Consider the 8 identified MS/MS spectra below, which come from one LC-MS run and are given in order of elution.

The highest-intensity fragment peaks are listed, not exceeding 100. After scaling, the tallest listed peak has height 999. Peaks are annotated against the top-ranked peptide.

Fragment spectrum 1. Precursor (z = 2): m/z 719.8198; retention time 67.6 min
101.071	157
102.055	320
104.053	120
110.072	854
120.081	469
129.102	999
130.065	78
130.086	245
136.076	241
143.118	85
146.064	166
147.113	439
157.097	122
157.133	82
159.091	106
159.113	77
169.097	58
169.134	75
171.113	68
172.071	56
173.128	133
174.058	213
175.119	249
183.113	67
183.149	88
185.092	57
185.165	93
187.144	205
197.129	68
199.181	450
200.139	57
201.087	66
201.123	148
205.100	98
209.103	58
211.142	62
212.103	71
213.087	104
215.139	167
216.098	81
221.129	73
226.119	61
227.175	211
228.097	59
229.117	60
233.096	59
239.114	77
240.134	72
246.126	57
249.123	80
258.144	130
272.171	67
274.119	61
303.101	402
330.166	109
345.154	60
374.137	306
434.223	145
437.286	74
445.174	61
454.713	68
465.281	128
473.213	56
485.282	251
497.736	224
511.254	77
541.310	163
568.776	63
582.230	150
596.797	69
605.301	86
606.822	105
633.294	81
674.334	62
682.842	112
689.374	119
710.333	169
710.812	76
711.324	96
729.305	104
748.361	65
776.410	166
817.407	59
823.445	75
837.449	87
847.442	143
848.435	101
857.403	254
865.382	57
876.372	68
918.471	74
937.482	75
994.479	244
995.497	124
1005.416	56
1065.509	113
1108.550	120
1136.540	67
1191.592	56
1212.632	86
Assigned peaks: 147.113 y1 +K, 434.223 y4 +GTE, 710.333 y6 +FE, 857.403 y7 +F, 497.736 y8++ +H, 1065.509 y9 +A, 1136.540 y10 +A, 568.776 y10++, 633.294 y11++ +E, 174.058 b1 +(+42.01)-M, 303.101 b2 +E, 374.137 b3 +A, 445.174 b4 +A, 582.230 b5 +H, 729.305 b6 +F, 876.372 b7 +F, 1005.416 b8 +E, 129.102 y1-H2O, 130.086 y1-NH3, 258.144 y2-H2O, 146.064 a1, 710.812 p-H2O++, 102.055 Imm-E, 104.053 Imm-M, 110.072 Imm-H, 120.081 Imm-F
Plausible peptides:
#1 (+42.01)-MEAAHFFEGTEK - almost certain
Mods: acetylation on the N-terminus
Calculated monoisotopic mass: 1437.6235 Da
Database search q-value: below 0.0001
From protein: S-adenosylmethionine decarboxylase proenzyme (AMD1, P17707)
Protein positions: 1-12
Order not fixed by the main ion series: G9-E11

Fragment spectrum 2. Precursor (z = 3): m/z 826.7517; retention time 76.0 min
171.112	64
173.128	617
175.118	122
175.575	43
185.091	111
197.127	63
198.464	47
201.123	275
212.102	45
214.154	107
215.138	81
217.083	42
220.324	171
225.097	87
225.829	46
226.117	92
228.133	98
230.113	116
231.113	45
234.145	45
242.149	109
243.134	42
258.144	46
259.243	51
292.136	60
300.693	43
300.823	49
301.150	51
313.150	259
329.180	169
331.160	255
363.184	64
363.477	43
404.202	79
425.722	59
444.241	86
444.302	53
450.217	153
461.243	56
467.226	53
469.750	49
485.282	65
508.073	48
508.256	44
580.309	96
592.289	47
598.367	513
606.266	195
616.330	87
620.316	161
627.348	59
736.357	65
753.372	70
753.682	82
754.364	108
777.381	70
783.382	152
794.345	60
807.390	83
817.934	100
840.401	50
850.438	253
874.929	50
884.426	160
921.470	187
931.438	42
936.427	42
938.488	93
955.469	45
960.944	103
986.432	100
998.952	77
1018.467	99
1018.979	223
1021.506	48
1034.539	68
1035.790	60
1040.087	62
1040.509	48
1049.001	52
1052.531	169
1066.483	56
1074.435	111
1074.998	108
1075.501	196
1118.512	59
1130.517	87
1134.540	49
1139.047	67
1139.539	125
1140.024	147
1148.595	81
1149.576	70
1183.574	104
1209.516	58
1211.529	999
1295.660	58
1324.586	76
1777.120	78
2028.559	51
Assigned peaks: 234.145 y2 +SK, 616.330 y6, 753.372 y7 +H, 850.438 y8 +P, 425.722 y8++, 921.470 y9 +A, 461.243 y9++, 1148.595 y11 +NI, 1295.660 y12 +F, 225.097 b2 +HS, 467.226 b4 +LE, 580.309 b5 +I, 754.364 b7 +SS, 938.488 b9 +AL, 469.750 b9++, 1052.531 b10 +N, 1183.574 b11 +M, 592.289 b11++, 444.241 y4-H2O, 736.357 b7-H2O, 807.390 b8-H2O, 404.202 b8-H2O++, 1034.539 b10-H2O
Plausible peptides:
#1 HSLEISSALNMFNIAPHGPDISK - almost certain
Mods: none
Calculated monoisotopic mass: 2477.2373 Da
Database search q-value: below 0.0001
From protein: E3 ubiquitin-protein ligase MYCBP2 (MYCBP2, O75592)
Protein positions: 3089-3111
Order not fixed by the main ion series: H1-S2, L3-E4, A8-L9, N13-I14, G18-I21, S22-K23

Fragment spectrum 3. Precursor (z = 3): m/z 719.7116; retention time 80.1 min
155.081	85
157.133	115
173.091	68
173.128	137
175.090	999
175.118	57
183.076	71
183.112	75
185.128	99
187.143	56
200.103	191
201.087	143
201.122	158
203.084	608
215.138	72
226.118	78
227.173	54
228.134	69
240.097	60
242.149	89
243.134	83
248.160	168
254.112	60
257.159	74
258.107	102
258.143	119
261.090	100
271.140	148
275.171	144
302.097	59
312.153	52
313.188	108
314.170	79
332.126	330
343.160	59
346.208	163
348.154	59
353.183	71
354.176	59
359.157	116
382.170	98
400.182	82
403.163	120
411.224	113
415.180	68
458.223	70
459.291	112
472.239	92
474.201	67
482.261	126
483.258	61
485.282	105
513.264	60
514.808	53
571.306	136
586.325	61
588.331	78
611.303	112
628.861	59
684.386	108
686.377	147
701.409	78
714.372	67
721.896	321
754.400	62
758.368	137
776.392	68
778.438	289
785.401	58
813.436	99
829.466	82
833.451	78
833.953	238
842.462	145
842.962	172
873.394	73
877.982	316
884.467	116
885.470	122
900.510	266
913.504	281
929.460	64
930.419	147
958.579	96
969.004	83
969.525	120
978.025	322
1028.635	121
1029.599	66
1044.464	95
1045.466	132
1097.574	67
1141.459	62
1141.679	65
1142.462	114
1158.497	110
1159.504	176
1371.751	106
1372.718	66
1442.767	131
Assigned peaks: 275.171 y2 +QK, 346.208 y3 +A, 459.291 y4 +L, 588.331 y5 +E, 701.409 y6 +L, 829.466 y7 +Q, 900.510 y8 +A, 514.808 y9++ +K, 1141.679 y10 +L, 628.861 y11++ +D, 1371.751 y12 +D, 686.377 y12++, 1442.767 y13 +A, 721.896 y13++, 778.438 y14++ +L, 842.462 y15++ +Q, 877.982 y16++ +A, 913.504 y17++ +A, 978.025 y18++ +E, 203.084 b2 +AM, 332.126 b3 +E, 403.163 b4 +A, 474.201 b5 +A, 785.401 b15++, 257.159 y2-H2O, 258.143 y2-NH3, 571.306 y5-NH3, 684.386 y6-NH3, 833.451 y15-H2O++, 833.953 y15-NH3++, 969.004 y18-H2O++, 776.392 b15-H2O++, 175.090 a2, 157.133 int. LA-CO, 173.091 int. EA-CO, 183.076 int. EA-H2O, 185.128 int. LA, 200.103 int. AQ, 201.087 int. EA, 215.138 int. LE-CO, 242.149 int. QL, 243.134 int. LE, 261.090 int. ME, 271.140 int. AAQ, 302.097 int. ADD, 313.188 int. AQL, 314.170 int. ELA, 400.182 int. EAAQ, 415.180 int. LADD, 472.239 int. DDLK, 842.962 y15++ iso1
Plausible peptides:
#1 AMEAAQLADDLKAQLELAQK - almost certain
Mods: none
Calculated monoisotopic mass: 2156.1147 Da
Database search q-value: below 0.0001
From protein: E3 ubiquitin-protein ligase BRE1A (RNF20, Q5VTR2)
Protein positions: 837-856
Order not fixed by the main ion series: A1-M2, Q19-K20
Apparently also in the isolation window: VTEQLIEAINNGDFEAYTK (3+, m/z 719.02): 201.122 b2, 248.160 y2, 411.224 y3, 458.223 b4, 482.261 y4, 611.303 y5, 758.368 y6, 813.436 b7, 873.394 y7, 884.467 b8, 930.419 y8, 1044.464 y9, 1158.497 y10

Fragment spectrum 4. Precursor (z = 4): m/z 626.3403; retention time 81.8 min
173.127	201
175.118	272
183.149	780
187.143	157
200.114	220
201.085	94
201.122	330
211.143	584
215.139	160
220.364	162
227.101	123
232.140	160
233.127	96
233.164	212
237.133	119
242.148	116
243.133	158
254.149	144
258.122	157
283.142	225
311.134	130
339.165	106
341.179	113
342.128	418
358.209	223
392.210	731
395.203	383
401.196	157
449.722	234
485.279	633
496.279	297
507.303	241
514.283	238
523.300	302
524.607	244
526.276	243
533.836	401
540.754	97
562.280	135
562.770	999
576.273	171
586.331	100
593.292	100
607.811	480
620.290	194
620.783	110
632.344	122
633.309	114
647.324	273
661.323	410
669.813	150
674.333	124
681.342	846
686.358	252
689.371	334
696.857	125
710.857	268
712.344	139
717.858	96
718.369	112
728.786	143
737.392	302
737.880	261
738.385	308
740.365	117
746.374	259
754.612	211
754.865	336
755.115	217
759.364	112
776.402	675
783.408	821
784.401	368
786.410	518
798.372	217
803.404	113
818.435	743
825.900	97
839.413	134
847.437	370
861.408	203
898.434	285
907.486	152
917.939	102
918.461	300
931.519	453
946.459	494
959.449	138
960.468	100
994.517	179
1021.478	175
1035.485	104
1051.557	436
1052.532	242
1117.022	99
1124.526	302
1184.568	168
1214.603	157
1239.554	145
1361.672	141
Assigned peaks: 175.118 y1 +R, 232.140 y2 +G, 507.303 y4 +FK, 254.149 y4++, 737.392 y6 +TE, 907.486 y8 +GL, 994.517 y9 +S, 1051.557 y10 +G, 526.276 y10++, 1214.603 y11 +Y, 607.811 y11++, 1361.672 y12 +F, 681.342 y12++, 737.880 y13++ +L, 786.410 y14++ +P, 524.607 y14+++, 485.279 b4, 818.435 b7 +YLG, 931.519 b8 +I, 358.209 int. PLF, 738.385 y13++ iso1
Plausible peptides:
#1 KQLDYLGIPLFYGSGLTEFKGR - almost certain
Mods: none
Calculated monoisotopic mass: 2501.3318 Da
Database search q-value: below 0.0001
From protein: Serine/threonine-protein kinase VRK2 (VRK2, Q86Y07)
Protein positions: 93-114
Order not fixed by the main ion series: K1-D4, Y5-G7, G15-L16, T17-E18, F19-K20
Apparently also in the isolation window: IGLAEEIRHMFHVAWVDPEDPYKGYR (5+, m/z 626.51): 395.203 y3, 686.358 y5, 783.408 y6, 898.434 y7, 1124.526 y9, 1239.554 y10

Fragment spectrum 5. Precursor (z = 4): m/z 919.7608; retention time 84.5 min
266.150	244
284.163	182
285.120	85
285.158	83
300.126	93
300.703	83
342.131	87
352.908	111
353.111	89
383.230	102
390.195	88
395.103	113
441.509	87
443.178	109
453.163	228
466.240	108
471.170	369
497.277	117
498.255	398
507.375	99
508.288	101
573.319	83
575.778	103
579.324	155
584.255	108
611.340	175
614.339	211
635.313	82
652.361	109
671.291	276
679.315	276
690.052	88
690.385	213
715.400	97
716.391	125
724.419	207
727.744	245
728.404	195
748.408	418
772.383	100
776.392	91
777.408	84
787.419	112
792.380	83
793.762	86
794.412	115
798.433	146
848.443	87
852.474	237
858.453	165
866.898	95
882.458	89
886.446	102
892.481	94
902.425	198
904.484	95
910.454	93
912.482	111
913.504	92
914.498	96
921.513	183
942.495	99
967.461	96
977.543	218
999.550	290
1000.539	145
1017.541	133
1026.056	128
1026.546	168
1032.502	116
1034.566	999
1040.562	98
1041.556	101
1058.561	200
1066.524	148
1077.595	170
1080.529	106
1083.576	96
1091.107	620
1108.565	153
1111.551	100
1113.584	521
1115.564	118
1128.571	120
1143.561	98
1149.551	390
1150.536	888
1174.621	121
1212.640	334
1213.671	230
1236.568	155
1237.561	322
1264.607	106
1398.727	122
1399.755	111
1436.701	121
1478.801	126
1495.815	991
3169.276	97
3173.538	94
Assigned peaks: 498.255 y4, 611.340 y5 +I, 724.419 y6 +I, 852.474 y7 +Q, 999.550 y8 +F, 1113.584 y9 +N, 1212.640 y10 +V, 1495.815 y13 +PSV, 748.408 y13++, 466.240 b4, 579.324 b5 +I, 716.391 b6 +H, 787.419 b7 +A, 858.453 b8 +A, 1058.561 b10 +SL, 892.481 b16++, 614.339 b17+++ +G, 977.543 b18++ +L, 1034.566 b19++ +N, 690.052 b19+++, 1091.107 b20++ +I, 727.744 b20+++, 1478.801 y13-NH3, 1040.562 b10-H2O, 1041.556 b10-NH3, 912.482 b17-NH3++, 1026.056 b19-NH3++, 1174.621 b22-NH3++, 383.230 int. PSVV, 690.385 b19+++ iso1
Plausible peptides:
#1 SHQLIHAASLKLLQDQGLNIPSVVNFQIISTYK - almost certain
Mods: none
Calculated monoisotopic mass: 3675.0148 Da
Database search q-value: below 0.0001
From protein: Zinc finger CCCH-type antiviral protein 1-like (ZC3HAV1L, Q96H79)
Protein positions: 210-242
Order not fixed by the main ion series: S1-L4, S9-L10, K11-Q16, P21-V23, S30-K33

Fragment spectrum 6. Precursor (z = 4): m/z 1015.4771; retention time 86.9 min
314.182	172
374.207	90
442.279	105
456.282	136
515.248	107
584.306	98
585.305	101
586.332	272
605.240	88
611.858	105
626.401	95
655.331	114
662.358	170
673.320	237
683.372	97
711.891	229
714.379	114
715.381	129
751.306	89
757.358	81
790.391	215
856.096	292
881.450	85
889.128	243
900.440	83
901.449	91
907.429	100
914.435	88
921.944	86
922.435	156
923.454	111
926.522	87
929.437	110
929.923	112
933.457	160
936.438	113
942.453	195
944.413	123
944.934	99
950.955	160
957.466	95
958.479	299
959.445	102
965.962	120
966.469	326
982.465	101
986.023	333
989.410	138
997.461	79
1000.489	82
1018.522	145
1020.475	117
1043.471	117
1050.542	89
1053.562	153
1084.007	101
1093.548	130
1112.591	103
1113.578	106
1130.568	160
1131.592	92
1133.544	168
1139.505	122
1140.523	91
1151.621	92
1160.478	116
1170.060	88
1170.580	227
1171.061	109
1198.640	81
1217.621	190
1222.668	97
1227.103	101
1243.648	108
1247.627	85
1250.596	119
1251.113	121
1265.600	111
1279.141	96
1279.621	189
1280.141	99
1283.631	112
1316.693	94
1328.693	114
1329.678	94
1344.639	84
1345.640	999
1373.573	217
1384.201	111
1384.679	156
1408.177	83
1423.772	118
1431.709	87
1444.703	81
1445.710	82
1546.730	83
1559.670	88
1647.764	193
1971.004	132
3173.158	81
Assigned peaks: 790.391 y6, 1130.568 y9 +LQV, 1217.621 y10 +S, 1316.693 y11 +V, 1431.709 y12 +D, 1546.730 y13 +D, 1647.764 y14 +T, 1971.004 y17 +PIL, 986.023 y17++, 1093.548 y20++ +SGA, 1250.596 y23++ +GQE, 1373.573 b12, 1559.670 b13 +W, 1000.489 y8-NH3, 1112.591 y9-H2O, 1113.578 y9-NH3
Plausible peptides:
#1 VNPSQTHNNM(+15.99)YAWGQESGAPILTDDVSLQVFMDHLK - highly likely
Mods: oxidation on M10
Calculated monoisotopic mass: 4057.8939 Da
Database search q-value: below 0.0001
From protein: Protein transport protein Sec23A (SEC23A, Q15436)
Protein positions: 722-757
Order not fixed by the main ion series: V1-A12, G14-E16, S17-A19, P20-L22, L28-V30, F31-K36

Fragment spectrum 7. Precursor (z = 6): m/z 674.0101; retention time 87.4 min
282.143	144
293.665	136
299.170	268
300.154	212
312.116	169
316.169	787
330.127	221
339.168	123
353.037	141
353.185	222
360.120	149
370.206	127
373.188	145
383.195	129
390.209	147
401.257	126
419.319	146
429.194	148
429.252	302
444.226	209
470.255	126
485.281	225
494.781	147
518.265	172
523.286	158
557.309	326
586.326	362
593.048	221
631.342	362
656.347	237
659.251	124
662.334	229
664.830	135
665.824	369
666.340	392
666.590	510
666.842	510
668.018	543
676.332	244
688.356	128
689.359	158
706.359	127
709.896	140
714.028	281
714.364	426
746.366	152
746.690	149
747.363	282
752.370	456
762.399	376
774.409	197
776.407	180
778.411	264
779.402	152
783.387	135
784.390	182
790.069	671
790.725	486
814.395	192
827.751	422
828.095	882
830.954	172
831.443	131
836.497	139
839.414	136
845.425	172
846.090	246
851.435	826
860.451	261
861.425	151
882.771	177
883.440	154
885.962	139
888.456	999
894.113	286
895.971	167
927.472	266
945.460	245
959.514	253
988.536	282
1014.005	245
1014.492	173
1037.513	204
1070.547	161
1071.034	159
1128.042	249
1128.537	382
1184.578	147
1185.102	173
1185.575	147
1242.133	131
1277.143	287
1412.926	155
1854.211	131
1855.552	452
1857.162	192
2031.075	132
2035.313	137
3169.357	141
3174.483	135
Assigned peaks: 836.497 y7, 762.399 y13++, 888.456 y15++ +HD, 945.460 y16++ +N, 1014.005 y17++ +H, 676.332 y17+++, 1070.547 y18++ +L, 714.028 y18+++, 1128.042 y19++ +D, 752.370 y19+++, 1184.578 y20++ +I, 790.069 y20+++, 827.751 y21+++ +L, 851.435 y22+++ +A, 894.113 y23+++ +Q, 316.169 b3 +MAL, 429.252 b4 +I, 557.309 b5 +Q, 688.356 b6 +M, 839.414 b23+++, 814.395 b8-H2O, 401.257 a4, 282.143 int. EAV-H2O, 299.170 int. AVQ, 300.154 int. EAV, 312.116 int. EEA-H2O, 330.127 int. EEA, 370.206 int. AVQA, 373.188 int. IQM, 429.194 int. VEEA, 714.364 y18+++ iso1, 1128.537 y19++ iso1
Plausible peptides:
#1 MALIQMGSVEEAVQALIDLHNHDLGENHHLRVSFSK - highly likely
Mods: none
Calculated monoisotopic mass: 4038.0204 Da
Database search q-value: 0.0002
From protein: Polypyrimidine tract-binding protein 1 (PTBP1, P26599)
Protein positions: 519-554
Order not fixed by the main ion series: M1-L3, G7-V13, H22-D23, L24-H29, L30-K36

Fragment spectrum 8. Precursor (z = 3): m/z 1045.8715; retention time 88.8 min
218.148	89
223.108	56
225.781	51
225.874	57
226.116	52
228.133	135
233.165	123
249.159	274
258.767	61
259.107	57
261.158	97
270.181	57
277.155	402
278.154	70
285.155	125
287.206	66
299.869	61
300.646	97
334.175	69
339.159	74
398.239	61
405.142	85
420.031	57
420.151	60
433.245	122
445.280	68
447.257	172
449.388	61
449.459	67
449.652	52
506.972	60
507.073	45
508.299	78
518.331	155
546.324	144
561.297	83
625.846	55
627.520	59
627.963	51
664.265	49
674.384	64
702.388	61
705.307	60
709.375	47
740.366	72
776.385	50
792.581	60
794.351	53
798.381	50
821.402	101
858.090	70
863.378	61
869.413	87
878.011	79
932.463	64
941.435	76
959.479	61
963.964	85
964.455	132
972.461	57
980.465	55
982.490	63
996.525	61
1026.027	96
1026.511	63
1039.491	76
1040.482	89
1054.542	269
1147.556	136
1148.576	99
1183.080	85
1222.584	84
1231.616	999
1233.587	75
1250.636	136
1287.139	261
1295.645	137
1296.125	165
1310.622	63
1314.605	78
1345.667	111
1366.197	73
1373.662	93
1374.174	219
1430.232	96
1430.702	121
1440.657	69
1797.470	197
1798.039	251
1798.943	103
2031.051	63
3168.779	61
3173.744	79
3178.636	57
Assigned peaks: 218.148 y2 +AK, 445.280 y5 +GGI, 709.375 y7 +YT, 625.846 y12++, 982.490 y19++, 1026.027 y20++ +S, 1054.542 y21++ +G, 1147.556 y22++ +W, 1183.080 y23++ +A, 1231.616 y24++ +P, 1430.232 y28++, 277.155 b2 +YL, 447.257 b4 +LG, 546.324 b5 +V, 674.384 b6 +Q, 1295.645 b24++, 1287.139 b24-NH3++, 1366.197 b26-NH3++, 249.159 a2, 518.331 a5, 228.133 int. GGI, 270.181 int. LGV, 285.155 int. GVQ, 398.239 int. LGVQ
Plausible peptides:
#1 YLLGVQPAWGSAEAVDIDRSVAQYTGGIAK - highly likely
Mods: none
Calculated monoisotopic mass: 3134.6037 Da
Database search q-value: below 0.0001
From protein: Mitochondrial-processing peptidase subunit alpha (PMPCA, Q10713)
Protein positions: 270-299
Order not fixed by the main ion series: Y1-L2, L3-G4, A12-D18, R19-Q23, G26-I28, A29-K30

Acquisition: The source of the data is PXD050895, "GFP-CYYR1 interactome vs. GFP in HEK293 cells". Taxon: Homo sapiens. The sample: strain: HEK293; material: cell lysate; extract: GFP-Trap affinity pull-down. Protease: trypsin. How were the spectra acquired? On Q Exactive HF-X, using HCD.